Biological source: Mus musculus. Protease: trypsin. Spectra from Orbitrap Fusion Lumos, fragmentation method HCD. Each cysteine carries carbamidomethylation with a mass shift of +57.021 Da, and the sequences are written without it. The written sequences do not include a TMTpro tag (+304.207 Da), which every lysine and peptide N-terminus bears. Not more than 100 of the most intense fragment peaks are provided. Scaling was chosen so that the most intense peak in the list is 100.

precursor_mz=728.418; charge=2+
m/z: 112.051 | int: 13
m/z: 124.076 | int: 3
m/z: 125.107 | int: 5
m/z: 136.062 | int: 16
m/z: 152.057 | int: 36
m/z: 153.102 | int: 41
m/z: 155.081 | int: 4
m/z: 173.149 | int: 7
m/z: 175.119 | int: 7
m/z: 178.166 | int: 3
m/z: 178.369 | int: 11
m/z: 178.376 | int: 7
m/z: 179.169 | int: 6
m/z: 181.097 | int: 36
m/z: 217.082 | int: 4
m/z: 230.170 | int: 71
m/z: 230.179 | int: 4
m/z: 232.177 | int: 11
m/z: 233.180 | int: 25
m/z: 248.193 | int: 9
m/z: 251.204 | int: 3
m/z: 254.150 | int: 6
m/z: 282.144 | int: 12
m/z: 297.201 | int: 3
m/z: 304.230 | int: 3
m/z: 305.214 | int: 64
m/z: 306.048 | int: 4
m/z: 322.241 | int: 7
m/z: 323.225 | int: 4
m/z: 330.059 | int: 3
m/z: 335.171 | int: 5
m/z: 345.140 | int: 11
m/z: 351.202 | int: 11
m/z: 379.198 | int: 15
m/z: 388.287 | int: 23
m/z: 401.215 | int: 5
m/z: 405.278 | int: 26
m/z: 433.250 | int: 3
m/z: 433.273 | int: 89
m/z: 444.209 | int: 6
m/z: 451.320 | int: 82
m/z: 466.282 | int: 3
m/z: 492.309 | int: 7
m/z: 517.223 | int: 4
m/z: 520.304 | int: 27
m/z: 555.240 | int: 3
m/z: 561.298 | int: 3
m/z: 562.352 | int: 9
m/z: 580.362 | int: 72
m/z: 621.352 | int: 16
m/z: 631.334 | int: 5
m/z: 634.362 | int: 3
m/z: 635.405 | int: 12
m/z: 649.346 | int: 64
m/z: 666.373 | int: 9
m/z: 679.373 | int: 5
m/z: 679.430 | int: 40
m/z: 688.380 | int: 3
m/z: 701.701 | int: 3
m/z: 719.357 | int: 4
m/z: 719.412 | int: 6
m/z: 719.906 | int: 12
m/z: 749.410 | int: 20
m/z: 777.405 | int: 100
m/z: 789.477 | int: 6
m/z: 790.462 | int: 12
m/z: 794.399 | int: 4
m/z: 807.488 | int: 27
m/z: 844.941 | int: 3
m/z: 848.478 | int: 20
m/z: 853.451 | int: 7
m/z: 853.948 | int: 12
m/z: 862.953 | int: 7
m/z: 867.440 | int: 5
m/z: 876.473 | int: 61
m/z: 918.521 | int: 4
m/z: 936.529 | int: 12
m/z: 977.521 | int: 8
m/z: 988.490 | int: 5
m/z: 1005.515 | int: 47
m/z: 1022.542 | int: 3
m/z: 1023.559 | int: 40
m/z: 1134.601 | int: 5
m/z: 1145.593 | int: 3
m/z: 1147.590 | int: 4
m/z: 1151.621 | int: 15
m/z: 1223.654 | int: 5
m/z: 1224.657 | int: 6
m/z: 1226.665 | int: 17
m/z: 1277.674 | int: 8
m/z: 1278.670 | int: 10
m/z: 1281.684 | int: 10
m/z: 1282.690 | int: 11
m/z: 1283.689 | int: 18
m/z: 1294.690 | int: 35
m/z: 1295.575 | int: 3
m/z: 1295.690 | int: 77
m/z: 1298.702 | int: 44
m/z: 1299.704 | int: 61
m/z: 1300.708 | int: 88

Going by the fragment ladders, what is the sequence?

From precursor m/z 728.418 and charge 2+, the neutral mass comes to 1454.821 Da.

From a start of water plus a proton (19.018), the y ions read from the C-terminal end:
y1 451.320: +432.302 = K(+304.21)
y2 580.362: +129.042 = E
y3 679.430: +99.068 = V
y4 807.488: +128.058 = Q
y5 936.529: +129.041 = E
y6 1023.559: +87.030 = S
Final y -> MH+: 432.27 = Q with the terminal +304.21

b series, reading in from the N-terminus, initial value a proton (1.007):
b1 433.273: +432.266 = Q with the terminal +304.21
b2 520.304: +87.031 = S
b3 649.346: +129.042 = E
b4 777.405: +128.059 = Q
b5 876.473: +99.068 = V
b6 1005.515: +129.042 = E
Final b -> MH+ less water: 432.30 = K(+304.21)

QSEQVEK is the matched peptide, and its calculated mass is 1454.823 Da.

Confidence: almost certain, 99%
Ion assignments: 777.405 is b4; 433.273 is b1; 451.320 is y1; 580.362 is y2; 649.346 is b3; 305.214 is whole tag; 876.473 is b5; 1005.515 is b6; 1023.559 is y6; 679.430 is y3; 520.304 is b2; 807.488 is y4; 405.278 is a1; 749.410 is a4; 848.478 is a5; 621.352 is a3; 936.529 is y5; 719.906 is prec-NH3^2+; 790.462 is y4-NH3; 345.140 is SEQ internal; 562.352 is y2-H2O; 977.521 is a6; 492.309 is a2; 789.477 is y4-H2O; 719.412 is prec-H2O^2+; 444.209 is SEQV internal; 631.334 is b3-H2O; 988.490 is b6-NH3; 217.082 is SE internal; 918.521 is y5-H2O